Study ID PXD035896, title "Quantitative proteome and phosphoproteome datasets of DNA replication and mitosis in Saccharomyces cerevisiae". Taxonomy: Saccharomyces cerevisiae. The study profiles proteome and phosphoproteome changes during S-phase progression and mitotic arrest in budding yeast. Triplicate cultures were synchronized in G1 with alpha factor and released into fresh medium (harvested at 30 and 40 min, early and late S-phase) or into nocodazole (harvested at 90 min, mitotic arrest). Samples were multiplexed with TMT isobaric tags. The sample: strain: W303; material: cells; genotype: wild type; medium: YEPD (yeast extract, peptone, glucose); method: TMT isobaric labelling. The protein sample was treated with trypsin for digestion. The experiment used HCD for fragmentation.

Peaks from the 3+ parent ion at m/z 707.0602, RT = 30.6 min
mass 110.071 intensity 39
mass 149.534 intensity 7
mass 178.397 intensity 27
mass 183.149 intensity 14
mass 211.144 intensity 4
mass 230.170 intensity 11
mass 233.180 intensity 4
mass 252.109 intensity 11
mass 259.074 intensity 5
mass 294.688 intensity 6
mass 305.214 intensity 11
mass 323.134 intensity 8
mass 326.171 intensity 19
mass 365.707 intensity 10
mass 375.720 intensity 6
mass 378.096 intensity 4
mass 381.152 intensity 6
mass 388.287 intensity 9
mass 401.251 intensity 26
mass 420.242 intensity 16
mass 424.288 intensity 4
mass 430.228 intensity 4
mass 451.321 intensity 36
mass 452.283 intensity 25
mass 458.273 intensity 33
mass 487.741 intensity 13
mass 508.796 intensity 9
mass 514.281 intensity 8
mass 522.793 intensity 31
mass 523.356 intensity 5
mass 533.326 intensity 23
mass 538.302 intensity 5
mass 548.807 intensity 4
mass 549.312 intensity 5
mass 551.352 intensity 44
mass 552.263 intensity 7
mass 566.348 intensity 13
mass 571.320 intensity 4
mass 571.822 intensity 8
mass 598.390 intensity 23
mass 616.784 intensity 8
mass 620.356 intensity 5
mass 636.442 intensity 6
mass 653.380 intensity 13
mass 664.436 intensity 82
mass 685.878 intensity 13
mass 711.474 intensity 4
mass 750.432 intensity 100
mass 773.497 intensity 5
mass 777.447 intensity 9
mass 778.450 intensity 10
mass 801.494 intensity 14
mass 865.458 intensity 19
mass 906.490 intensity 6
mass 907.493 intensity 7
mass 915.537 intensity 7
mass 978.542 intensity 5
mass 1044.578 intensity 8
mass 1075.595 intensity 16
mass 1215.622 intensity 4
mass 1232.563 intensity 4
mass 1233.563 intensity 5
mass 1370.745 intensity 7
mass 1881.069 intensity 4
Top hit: [+304.2071]-FVIHNEPIDPSDK[+304.2071]
Probability correct: 99%
Formula: C84[13C]14H153N19[15N]4O28 | Theoretical neutral mass: 2118.1607 Da | Error: -0.9 ppm | Intensity explained: 68% | Bonds covered: 12 of 12 | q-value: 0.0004 | Taxon: Saccharomyces cerevisiae
What each peak is: 110.071 Imm-H, 183.149 internal PI-28, 211.144 internal PI, 252.109 internal HN, 305.214 tag ion, 326.171 internal PID, 375.720 y(4)^2+, 381.152 internal HNE, 401.251 b(4)^2+, 424.288 a(1), 451.321 y(1), 452.283 b(1), 458.273 b(5)^2+, 514.281 b(6)-17^2+, 522.793 b(6)^2+, 523.356 a(2), 538.302 y(7)^2+, 551.352 b(2), 566.348 y(2), 571.320 b(7)^2+, 636.442 a(3), 653.380 y(3), 664.436 b(3), 750.432 y(4), 773.497 a(4), 801.494 b(4), 865.458 y(5), 915.537 b(5), 978.542 y(6), 1044.578 b(6), 1075.595 y(7)